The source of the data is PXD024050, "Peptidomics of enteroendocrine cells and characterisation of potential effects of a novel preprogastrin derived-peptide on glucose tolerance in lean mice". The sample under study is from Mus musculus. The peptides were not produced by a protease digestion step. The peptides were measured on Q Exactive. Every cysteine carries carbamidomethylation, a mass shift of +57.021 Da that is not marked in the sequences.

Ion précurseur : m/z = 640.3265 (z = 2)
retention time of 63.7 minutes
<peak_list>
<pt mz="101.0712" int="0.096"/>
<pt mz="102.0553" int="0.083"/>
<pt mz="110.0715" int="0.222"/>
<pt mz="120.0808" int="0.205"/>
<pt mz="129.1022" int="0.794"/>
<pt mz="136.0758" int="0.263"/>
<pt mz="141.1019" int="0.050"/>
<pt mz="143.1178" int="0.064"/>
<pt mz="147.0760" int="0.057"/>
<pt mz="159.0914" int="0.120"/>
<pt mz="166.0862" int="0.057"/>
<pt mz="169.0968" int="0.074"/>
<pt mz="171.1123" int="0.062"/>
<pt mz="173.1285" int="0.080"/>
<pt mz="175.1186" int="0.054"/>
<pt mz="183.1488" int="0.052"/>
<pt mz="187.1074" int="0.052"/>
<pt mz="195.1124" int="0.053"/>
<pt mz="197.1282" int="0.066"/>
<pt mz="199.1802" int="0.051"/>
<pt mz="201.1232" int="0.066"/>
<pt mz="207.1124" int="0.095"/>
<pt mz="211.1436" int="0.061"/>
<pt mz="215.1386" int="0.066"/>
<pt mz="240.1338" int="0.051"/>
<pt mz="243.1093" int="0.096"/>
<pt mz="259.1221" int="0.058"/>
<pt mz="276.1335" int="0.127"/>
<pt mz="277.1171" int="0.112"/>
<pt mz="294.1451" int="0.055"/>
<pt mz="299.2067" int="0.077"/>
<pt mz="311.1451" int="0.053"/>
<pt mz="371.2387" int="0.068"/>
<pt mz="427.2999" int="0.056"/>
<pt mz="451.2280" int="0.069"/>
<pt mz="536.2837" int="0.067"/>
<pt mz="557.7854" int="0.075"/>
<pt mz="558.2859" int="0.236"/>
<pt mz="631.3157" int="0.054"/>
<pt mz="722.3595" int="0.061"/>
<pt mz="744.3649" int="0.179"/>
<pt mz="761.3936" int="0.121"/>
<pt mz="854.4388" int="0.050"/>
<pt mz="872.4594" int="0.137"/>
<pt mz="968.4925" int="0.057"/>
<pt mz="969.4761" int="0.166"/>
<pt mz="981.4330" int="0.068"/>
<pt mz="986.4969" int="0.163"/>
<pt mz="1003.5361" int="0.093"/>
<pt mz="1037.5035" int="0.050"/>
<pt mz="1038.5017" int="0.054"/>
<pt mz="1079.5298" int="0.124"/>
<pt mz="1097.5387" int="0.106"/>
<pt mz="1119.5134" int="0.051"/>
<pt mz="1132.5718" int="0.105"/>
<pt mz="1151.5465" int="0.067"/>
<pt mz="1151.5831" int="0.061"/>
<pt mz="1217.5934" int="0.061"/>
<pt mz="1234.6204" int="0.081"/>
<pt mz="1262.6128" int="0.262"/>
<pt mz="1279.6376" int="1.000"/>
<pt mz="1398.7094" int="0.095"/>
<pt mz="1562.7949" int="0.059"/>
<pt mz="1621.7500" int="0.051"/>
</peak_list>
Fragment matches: [(166.09, "y1"), (294.15, "y2"), (536.28, "y4"), (722.36, "y5"), (981.43, "y8"), (1151.55, "y10"), (299.21, "b3"), (558.29, "b6"), (744.36, "b7"), (872.46, "b8"), (986.50, "b9"), (557.79, "b10^2"), (276.13, "y2-18"), (277.12, "y2-17"), (169.10, "b2-17"), (854.44, "b8-18"), (968.49, "b9-18"), (969.48, "b9-17"), (1097.54, "b10-17"), (631.32, "p-18^2"), (1279.64, "p"), (101.07, "immonium Q"), (120.08, "immonium F"), (159.09, "immonium W")]
Possible identities:
- KGISGDWKNQF, 99%
Calculated mass: 1278.6357 Da; Error: +2.2 ppm; Bond coverage: 7 of 10; Source protein: Sulfotransferase 1 family member D1 (Sult1d1, Q3UZZ6); Organism: Mus musculus